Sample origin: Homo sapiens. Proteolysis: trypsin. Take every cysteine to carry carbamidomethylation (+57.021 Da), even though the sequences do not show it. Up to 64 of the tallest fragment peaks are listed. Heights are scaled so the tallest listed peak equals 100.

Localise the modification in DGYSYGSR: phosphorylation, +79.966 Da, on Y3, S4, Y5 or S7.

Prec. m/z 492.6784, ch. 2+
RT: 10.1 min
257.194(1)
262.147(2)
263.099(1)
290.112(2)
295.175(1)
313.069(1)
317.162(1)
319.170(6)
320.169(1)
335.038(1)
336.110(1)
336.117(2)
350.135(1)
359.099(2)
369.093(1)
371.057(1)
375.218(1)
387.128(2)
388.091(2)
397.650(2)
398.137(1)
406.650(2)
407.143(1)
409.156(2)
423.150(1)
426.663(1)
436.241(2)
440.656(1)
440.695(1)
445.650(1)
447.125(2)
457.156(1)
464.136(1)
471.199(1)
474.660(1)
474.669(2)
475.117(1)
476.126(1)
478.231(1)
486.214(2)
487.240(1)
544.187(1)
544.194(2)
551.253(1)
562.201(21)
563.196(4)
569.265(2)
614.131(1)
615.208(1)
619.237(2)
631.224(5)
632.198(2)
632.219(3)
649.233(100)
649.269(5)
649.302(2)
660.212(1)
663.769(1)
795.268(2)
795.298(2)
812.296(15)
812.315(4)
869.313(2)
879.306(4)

Y5 bears the modification, and the peptide is DGYSY[+79.9663]GSR. The fragment evidence, b4 at 423.150 and y4 at 562.201, agrees with Y5 but not with S4. b3 at 336.117, y4 at 562.201 and y5 at 649.233 will fit Y5 but will not fit Y3. Compatible with y2 at 262.147 and y3 at 319.170: Y5. Not compatible: S7.

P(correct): 0.99
Labelled peaks: 649.233 y5; 562.201 y4; 812.296 y6; 319.170 y3; 631.224 y5-H2O; 406.650 y6^2+; 262.147 y2; 869.313 y7; 397.650 y6-H2O^2+; 388.091 int. SY[+79.9663]G; 795.268 y6-NH3; 632.198 y5-NH3; 336.117 b3; 544.194 y4-H2O; 475.117 int. SY[+79.9663]GS; 398.137 y6-NH3^2+; 423.150 b4